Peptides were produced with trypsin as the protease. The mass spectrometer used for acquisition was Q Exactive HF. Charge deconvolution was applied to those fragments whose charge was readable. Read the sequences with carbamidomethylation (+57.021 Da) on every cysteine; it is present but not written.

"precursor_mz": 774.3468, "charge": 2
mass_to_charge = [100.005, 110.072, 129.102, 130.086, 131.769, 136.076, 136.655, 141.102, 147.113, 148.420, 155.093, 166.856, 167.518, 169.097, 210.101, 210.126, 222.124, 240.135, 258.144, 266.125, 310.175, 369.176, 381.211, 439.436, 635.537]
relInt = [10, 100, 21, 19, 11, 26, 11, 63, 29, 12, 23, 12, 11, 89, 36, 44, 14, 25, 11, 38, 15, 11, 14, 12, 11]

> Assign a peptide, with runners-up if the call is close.
APAENQYM(+15.99)VM(+15.99)AYK
Certainty: 99%

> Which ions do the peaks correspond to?
y1-18 (129.102), y1-17 (130.086), immonium Y (136.076), a2 (141.102), y1 (147.113), b2 (169.097), b3-18 (222.124), b3 (240.135), y2 (310.175), b4 (369.176), y3 (381.211)

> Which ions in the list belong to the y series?
y1, y2 and y3.